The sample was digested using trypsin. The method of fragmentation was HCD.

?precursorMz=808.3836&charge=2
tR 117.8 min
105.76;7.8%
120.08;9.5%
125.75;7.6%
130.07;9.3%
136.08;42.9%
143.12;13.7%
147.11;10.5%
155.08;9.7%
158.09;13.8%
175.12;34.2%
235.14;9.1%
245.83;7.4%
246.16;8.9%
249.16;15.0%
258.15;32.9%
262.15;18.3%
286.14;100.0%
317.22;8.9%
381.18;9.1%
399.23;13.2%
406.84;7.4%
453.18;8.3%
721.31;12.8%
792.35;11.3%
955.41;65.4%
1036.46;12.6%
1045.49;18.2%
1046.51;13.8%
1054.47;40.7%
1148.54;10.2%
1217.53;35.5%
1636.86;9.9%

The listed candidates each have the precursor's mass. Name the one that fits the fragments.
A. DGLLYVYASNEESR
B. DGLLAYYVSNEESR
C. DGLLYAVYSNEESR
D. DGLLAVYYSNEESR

A.

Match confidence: confident
Ion assignments:
136.08 Y immonium
158.09 y1-NH3+
175.12 y1+
258.15 a3+
262.15 y2+
286.14 b3+
399.23 b4+
721.31 y6+
792.35 y7+
955.41 y8+
1036.46 y9-H2O+
1054.47 y9+
1217.53 y10+